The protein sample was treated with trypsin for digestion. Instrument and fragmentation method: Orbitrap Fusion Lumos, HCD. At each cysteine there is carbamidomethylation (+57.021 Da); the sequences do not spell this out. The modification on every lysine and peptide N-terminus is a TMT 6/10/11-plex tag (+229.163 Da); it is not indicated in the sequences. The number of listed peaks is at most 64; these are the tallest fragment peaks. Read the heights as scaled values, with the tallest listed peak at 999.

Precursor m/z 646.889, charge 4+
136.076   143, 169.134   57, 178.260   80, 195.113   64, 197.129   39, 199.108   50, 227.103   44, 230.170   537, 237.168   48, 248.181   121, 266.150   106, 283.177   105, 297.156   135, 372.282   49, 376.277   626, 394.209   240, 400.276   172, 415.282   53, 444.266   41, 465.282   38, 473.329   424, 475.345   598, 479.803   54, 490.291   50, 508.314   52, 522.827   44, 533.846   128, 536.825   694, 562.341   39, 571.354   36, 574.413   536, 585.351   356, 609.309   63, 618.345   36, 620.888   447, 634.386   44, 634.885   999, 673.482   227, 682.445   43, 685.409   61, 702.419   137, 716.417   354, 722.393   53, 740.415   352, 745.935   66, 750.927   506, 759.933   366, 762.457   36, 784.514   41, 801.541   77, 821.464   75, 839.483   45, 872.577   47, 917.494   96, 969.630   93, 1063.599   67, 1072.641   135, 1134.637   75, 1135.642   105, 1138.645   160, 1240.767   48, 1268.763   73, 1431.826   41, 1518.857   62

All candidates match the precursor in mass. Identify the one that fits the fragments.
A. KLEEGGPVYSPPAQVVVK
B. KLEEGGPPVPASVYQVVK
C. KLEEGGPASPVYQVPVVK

Select A (KLEEGGPVYSPPAQVVVK). Count the b and y ions that match: 20 for A, 9 for B and 10 for C.

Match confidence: 99%
Peak labels: immonium Y 136.08, internal-PV-CO 169.13, internal-PP 195.11, internal-PV 197.13, intact tag 230.17, internal-PPA 266.15, internal-PAQ 297.16, y1 376.28, internal-PPAQ 394.21, b3++ 415.28, y2 475.35, b4++ 479.80, b5++ 508.31, y8++ 533.85, b6++ 536.83, y3 574.41, b7++ 585.35, b8++ 634.89, y4 673.48, b9++ 716.42, b10-H2O++ 750.93, b10++ 759.93, y5-NH3 784.51, y5 801.54, y6 872.58, y7 969.63, b6 1072.64, a8 1240.77, b8 1268.76, b9 1431.83, b10 1518.86